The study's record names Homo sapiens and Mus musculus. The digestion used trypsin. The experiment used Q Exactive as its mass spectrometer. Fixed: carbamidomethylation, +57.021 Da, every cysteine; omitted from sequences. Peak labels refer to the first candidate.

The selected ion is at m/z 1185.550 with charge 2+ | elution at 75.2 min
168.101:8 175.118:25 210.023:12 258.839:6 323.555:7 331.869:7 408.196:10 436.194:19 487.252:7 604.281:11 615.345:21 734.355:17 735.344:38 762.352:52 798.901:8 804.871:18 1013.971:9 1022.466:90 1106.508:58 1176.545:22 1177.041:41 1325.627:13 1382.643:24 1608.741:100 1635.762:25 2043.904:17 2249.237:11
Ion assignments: y1+ 175.118, y6+ 735.344, y12+ 1325.627, y13+ 1382.643, y15+ 1608.741, y15++ 804.871, y20+ 2043.904, y20++ 1022.466, y22++ 1106.508, b9+ 762.352, b18+ 1635.762, a9+ 734.355, precursor-H2O++ 1176.545, precursor-NH3++ 1177.041, int. PGSGH 436.194
Plausible peptides:
#1 ASPAPGSGHPEGPGAHLDMNSLDR (prob. 90%)
Mods: none
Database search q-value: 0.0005
From protein: Mitochondrial import receptor subunit TOM70 (TOMM70, O94826)
Location: 90-113